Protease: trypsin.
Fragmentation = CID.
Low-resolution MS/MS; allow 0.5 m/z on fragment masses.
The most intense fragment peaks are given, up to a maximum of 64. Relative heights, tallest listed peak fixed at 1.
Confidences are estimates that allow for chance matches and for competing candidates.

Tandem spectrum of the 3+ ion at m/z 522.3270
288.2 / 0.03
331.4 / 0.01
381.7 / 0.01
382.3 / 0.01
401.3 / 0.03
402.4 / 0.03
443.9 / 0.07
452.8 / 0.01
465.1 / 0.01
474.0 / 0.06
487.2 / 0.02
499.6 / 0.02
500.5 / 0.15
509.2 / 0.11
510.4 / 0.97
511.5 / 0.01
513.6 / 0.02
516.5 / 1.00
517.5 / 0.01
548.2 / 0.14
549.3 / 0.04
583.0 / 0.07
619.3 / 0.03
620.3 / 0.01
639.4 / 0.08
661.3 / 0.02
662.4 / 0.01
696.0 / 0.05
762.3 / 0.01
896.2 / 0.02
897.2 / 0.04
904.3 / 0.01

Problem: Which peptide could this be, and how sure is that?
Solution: (tmt)-ILYPSTLFLLR
Match confidence: 99%
Alternative assignments: -

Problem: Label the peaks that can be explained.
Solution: [(288.2, "y2"), (401.3, "y3"), (402.4, "b5++"), (443.9, "b6-H2O++"), (474.0, "y8++"), (500.5, "b7-H2O++"), (509.2, "b7++"), (516.5, "precursor-H2O+++"), (548.2, "y4"), (549.3, "y4 M+1"), (583.0, "b8++"), (619.3, "b3"), (620.3, "b3 M+1"), (639.4, "b9++"), (661.3, "y5"), (662.4, "y5 M+1"), (696.0, "b10++")]

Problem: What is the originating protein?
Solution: Serine/threonine-protein phosphatase 2B catalytic subunit beta isoform (Ppp3cb, P48453), residues 147 to 157.

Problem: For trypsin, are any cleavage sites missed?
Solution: No, none.

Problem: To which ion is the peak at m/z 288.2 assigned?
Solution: The annotation at m/z 288.2 is y2, which stands for the last 2 residues (LR), charge 1+.

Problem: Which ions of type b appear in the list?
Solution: b3, b5, b7, b8, b9 and b10.